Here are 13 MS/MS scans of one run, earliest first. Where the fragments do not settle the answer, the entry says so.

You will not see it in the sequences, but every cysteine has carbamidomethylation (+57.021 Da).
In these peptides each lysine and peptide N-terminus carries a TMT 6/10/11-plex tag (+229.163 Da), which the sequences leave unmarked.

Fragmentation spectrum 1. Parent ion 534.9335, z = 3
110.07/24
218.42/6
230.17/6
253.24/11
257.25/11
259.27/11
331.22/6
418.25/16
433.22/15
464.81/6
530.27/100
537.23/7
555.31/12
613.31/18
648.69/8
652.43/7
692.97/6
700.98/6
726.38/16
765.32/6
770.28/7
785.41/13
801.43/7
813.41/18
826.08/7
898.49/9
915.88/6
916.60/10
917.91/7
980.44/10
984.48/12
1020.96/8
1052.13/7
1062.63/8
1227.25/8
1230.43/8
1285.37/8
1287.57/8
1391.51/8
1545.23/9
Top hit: TSHGGGSIM(+15.99)PGGGSR - 99%
Mods: oxidation on M9; Explained intensity: 54%; Bonds covered: 7 of 14; Precursor neutral mass: 1601.779 Da; Order not shown by the fragments: I8-M9, G11-R15
Assignments:
* 110.07 = imm H
* 230.17 = tag ion
* 331.22 = b(1)
* 418.25 = b(2)
* 433.22 = y(5)
* 530.27 = y(6)
* 555.31 = b(3)
* 613.31 = y(7)-CH4SO
* 726.38 = b(6)
* 785.41 = a(7)
* 813.41 = b(7)
* 984.48 = y(12)-CH4SO

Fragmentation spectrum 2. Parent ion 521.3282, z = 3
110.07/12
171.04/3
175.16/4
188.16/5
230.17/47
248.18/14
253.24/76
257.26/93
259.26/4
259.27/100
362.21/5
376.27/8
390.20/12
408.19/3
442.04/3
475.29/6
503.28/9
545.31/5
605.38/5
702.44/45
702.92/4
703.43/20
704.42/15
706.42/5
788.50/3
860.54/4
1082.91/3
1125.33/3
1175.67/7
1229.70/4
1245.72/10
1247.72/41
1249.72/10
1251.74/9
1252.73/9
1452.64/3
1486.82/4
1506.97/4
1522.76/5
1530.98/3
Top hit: CIKPGTAK - 90%
Mods: only the fixed ones; Explained intensity: 23%; Bonds covered: 5 of 7; Precursor neutral mass: 1560.963 Da; Order not shown by the fragments: G5-A7
Assignments:
* 230.17 = tag ion
* 362.21 = a(1)
* 376.27 = y(1)
* 390.20 = b(1)
* 475.29 = a(2)
* 503.28 = b(2)
* 605.38 = y(4)
* 702.44 = y(5)
* 860.54 = b(3)

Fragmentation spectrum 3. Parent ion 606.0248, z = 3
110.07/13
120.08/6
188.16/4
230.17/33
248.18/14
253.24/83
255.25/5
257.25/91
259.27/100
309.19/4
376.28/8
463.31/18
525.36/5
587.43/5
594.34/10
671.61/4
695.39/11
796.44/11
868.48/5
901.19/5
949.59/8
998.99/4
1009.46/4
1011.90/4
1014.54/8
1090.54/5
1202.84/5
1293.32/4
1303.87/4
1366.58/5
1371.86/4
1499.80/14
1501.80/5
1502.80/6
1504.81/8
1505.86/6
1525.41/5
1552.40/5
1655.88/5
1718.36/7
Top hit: KSQFATTMSK - 99%
Mods: only the fixed ones; Explained intensity: 21%; Bonds covered: 8 of 9; Precursor neutral mass: 1815.053 Da; Order not shown by the fragments: S2-Q3
Assignments:
* 120.08 = imm F
* 230.17 = tag ion
* 376.28 = y(1)
* 463.31 = y(2)
* 587.43 = b(1)
* 594.34 = y(3)
* 695.39 = y(4)
* 796.44 = y(5)
* 949.59 = b(4)
* 1014.54 = y(7)

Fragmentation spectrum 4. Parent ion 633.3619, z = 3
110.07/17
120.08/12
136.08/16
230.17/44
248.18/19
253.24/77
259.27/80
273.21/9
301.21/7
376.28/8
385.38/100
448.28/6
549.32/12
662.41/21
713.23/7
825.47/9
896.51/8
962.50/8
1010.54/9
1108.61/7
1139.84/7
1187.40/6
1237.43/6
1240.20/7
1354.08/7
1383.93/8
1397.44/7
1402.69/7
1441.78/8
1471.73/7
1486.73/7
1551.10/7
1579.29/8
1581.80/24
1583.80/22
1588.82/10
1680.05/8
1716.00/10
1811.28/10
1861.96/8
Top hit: AFTLYANVRPCK - 99%
Mods: only the fixed ones; Explained intensity: 24%; Bonds covered: 8 of 11; Precursor neutral mass: 1897.064 Da; Order not shown by the fragments: V8-C11
Assignments:
* 120.08 = imm F
* 136.08 = imm Y
* 230.17 = tag ion
* 273.21 = a(1)
* 301.21 = b(1)
* 376.28 = y(1)
* 448.28 = b(2)
* 549.32 = b(3)
* 662.41 = b(4)
* 825.47 = b(5)
* 896.51 = b(6)
* 1010.54 = b(7)

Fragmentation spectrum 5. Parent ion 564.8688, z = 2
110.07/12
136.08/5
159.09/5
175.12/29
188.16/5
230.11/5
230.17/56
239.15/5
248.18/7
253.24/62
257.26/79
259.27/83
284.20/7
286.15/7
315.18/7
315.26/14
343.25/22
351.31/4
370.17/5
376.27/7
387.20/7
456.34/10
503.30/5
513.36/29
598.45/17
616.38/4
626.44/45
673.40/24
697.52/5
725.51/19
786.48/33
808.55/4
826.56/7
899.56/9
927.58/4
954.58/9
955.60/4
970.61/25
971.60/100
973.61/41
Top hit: LIGLVTQR - 99%
Mods: only the fixed ones; Explained intensity: 41%; Bonds covered: 7 of 7; Precursor neutral mass: 1127.723 Da; Order not shown by the fragments: none
Assignments:
* 175.12 = y(1)
* 230.17 = tag ion
* 284.20 = int. IGL
* 286.15 = y(2)-NH3
* 315.26 = a(1)
* 343.25 = b(1)
* 387.20 = y(3)-NH3
* 456.34 = b(2)
* 503.30 = y(4)
* 513.36 = b(3)
* 598.45 = a(4)
* 616.38 = y(5)
* 626.44 = b(4)
* 673.40 = y(6)
* 697.52 = a(5)
* 725.51 = b(5)
* 786.48 = y(7)
* 808.55 = b(6)-H2O
* 826.56 = b(6)

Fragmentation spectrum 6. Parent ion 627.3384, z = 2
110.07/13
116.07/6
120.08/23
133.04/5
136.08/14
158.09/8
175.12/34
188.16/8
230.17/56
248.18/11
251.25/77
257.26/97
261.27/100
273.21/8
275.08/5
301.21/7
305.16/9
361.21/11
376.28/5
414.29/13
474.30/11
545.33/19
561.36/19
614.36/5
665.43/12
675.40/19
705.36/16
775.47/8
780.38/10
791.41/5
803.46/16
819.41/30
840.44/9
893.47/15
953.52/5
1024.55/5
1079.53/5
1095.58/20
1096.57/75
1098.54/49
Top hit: MIACNIFR - 99%
Mods: only the fixed ones; Explained intensity: 29%; Bonds covered: 6 of 7; Precursor neutral mass: 1252.662 Da; Order not shown by the fragments: I6-F7
Assignments:
* 120.08 = imm F
* 133.04 = imm C(cam)
* 158.09 = y(1)-NH3
* 175.12 = y(1)
* 230.17 = tag ion
* 305.16 = y(2)-NH3
* 361.21 = b(1)
* 474.30 = b(2)
* 545.33 = b(3)
* 705.36 = b(4)
* 780.38 = y(6)
* 791.41 = a(5)
* 819.41 = b(5)
* 893.47 = y(7)

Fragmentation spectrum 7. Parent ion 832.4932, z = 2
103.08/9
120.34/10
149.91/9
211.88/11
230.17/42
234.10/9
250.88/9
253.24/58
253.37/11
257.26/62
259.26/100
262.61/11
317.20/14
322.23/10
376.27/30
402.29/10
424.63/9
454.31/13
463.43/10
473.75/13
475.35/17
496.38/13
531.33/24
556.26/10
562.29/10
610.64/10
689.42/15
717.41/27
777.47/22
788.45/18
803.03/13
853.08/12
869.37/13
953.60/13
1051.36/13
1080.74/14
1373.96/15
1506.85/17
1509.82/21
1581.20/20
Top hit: SLTWAVNSTVK - 99%
Mods: only the fixed ones; Explained intensity: 28%; Bonds covered: 7 of 10; Precursor neutral mass: 1662.972 Da; Order not shown by the fragments: L2-T3, N7-T9
Assignments:
* 230.17 = tag ion
* 317.20 = b(1)
* 376.27 = y(1)
* 402.29 = a(2)
* 475.35 = y(2)
* 531.33 = b(3)
* 689.42 = a(4)
* 717.41 = b(4)
* 777.47 = y(5)
* 788.45 = b(5)

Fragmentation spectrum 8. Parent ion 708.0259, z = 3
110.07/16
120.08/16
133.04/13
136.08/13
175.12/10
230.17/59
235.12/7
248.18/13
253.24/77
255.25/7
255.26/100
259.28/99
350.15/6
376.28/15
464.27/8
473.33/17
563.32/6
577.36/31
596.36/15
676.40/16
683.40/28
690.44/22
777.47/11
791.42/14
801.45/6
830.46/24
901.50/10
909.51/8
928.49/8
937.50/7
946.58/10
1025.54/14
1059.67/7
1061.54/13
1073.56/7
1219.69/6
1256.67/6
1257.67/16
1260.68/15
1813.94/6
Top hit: SFLLSCCPHDILSSTR - 99%
Mods: only the fixed ones; Explained intensity: 34%; Bonds covered: 10 of 15; Precursor neutral mass: 2121.056 Da; Order not shown by the fragments: S1-F2, H9-D10, L12-T15
Assignments:
* 110.07 = imm H
* 120.08 = imm F
* 133.04 = imm C(cam)
* 175.12 = y(1)
* 230.17 = tag ion
* 350.15 = int. PHD
* 464.27 = b(2)
* 563.32 = y(5)
* 577.36 = b(3)
* 676.40 = y(6)
* 690.44 = b(4)
* 777.47 = b(5)
* 909.51 = a(6)
* 928.49 = y(8)
* 937.50 = b(6)
* 1025.54 = y(9)
* 1061.54 = parent++
Probably co-isolated: MKVELCAFSGYK (3+, m/z 707.40): y(1) 376.28, y(3) 596.36, y(4) 683.40, y(5) 830.46, y(6) 901.50, b(4) 946.58, b(5) 1059.67, b(6) 1219.69

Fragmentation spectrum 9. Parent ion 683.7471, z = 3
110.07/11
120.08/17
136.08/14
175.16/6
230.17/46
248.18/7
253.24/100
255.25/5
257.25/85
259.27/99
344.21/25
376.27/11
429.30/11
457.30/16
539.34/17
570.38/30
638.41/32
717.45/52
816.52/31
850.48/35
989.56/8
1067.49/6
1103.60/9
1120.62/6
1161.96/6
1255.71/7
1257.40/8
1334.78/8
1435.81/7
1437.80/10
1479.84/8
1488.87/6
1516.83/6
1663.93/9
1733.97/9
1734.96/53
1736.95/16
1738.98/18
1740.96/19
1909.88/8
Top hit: NILFVINRPDVYK - 99%
Mods: only the fixed ones; Explained intensity: 42%; Bonds covered: 10 of 12; Precursor neutral mass: 2048.219 Da; Order not shown by the fragments: N7-R8, P9-D10
Assignments:
* 120.08 = imm F
* 136.08 = imm Y
* 230.17 = tag ion
* 344.21 = b(1)
* 376.27 = y(1)
* 429.30 = a(2)
* 457.30 = b(2)
* 539.34 = y(2)
* 570.38 = b(3)
* 638.41 = y(3)
* 717.45 = b(4)
* 816.52 = b(5)
* 850.48 = y(5)
* 989.56 = y(6)-NH3
* 1103.60 = y(7)-NH3
* 1120.62 = y(7)
* 1479.84 = y(10)

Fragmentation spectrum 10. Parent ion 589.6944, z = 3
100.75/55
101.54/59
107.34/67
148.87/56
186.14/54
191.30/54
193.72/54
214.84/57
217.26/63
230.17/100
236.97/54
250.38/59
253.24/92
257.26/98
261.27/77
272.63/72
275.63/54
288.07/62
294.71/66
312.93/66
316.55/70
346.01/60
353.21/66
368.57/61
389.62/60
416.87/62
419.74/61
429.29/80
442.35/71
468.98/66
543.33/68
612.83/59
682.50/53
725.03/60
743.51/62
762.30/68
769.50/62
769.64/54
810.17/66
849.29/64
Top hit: LAQGVSNVLLAVTPR - 60%
Precursor neutral mass: 1766.061 Da
Assignments:
* 230.17 = tag ion
* 543.33 = y(5)
* 769.50 = y(7)

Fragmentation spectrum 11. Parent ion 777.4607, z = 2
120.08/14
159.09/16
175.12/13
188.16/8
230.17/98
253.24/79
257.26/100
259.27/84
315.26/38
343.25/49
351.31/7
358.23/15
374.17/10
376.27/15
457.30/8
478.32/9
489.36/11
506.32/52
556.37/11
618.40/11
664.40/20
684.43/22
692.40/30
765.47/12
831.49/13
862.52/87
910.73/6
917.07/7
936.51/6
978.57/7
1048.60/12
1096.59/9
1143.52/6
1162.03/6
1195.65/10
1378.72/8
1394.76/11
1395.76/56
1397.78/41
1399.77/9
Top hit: IYWPFELK - 99%
Mods: only the fixed ones; Explained intensity: 48%; Bonds covered: 7 of 7; Precursor neutral mass: 1552.907 Da; Order not shown by the fragments: none
Assignments:
* 120.08 = imm F
* 159.09 = imm W
* 230.17 = tag ion
* 315.26 = a(1)
* 343.25 = b(1)
* 374.17 = int. PFE
* 376.27 = y(1)
* 478.32 = a(2)
* 489.36 = y(2)
* 506.32 = b(2)
* 618.40 = y(3)
* 664.40 = a(3)
* 692.40 = b(3)
* 765.47 = y(4)
* 862.52 = y(5)
* 936.51 = b(5)
* 1048.60 = y(6)

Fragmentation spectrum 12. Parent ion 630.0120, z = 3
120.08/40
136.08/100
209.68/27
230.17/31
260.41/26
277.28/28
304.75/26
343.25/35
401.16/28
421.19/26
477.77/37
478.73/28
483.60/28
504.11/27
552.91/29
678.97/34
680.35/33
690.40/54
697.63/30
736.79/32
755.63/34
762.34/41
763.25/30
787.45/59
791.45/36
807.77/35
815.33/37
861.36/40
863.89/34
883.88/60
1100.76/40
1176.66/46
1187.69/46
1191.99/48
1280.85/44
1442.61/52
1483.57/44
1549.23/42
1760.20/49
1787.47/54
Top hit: IPSYTYFPFTLGPR - 90%
Mods: only the fixed ones; Explained intensity: 23%; Bonds covered: 4 of 13; Precursor neutral mass: 1887.014 Da; Order not shown by the fragments: P2-Y4, Y6-F7, P8-R14
Assignments:
* 120.08 = imm F
* 136.08 = imm Y
* 230.17 = tag ion
* 343.25 = b(1)
* 690.40 = b(4)
* 787.45 = y(7)
* 791.45 = b(5)

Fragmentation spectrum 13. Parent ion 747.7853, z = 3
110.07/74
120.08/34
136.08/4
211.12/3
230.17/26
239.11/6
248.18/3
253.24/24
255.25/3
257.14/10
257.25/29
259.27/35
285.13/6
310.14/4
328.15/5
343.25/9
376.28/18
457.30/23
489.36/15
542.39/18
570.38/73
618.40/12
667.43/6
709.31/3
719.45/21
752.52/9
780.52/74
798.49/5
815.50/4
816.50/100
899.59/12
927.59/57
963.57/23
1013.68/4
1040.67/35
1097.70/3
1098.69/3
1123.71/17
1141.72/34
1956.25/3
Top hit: INLPIFLTHFPTEIK - 99%
Mods: only the fixed ones; Explained intensity: 86%; Bonds covered: 14 of 14; Precursor neutral mass: 2240.334 Da; Order not shown by the fragments: none
Assignments:
* 110.07 = imm H
* 120.08 = imm F
* 211.12 = int. TH-CO
* 230.17 = tag ion
* 239.11 = int. TH
* 257.14 = int. HF-CO
* 285.13 = int. HF
* 310.14 = int. PTE-H2O
* 328.15 = int. PTE
* 343.25 = b(1)
* 376.28 = y(1)
* 457.30 = b(2)
* 489.36 = y(2)
* 542.39 = a(3)
* 570.38 = b(3)
* 618.40 = y(3)
* 667.43 = b(4)
* 719.45 = y(4)
* 752.52 = a(5)
* 780.52 = b(5)
* 798.49 = y(5)-H2O
* 816.50 = y(5)
* 899.59 = a(6)
* 927.59 = b(6)
* 963.57 = y(6)
* 1040.67 = b(7)
* 1123.71 = b(8)-H2O
* 1141.72 = b(8)

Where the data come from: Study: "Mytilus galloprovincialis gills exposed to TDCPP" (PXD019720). Taxon: Mytilus galloprovincialis. Recorded for this sample: run type: fraction series; material: gills; mixed conditions: control, solvent control (acetone) and TDCPP 10 µg/L at 7 and 28 days; extract: high pH reversed-phase peptide fraction; fraction: fraction 8. The enzyme used for digestion was trypsin. Recorded on LTQ Orbitrap Elite.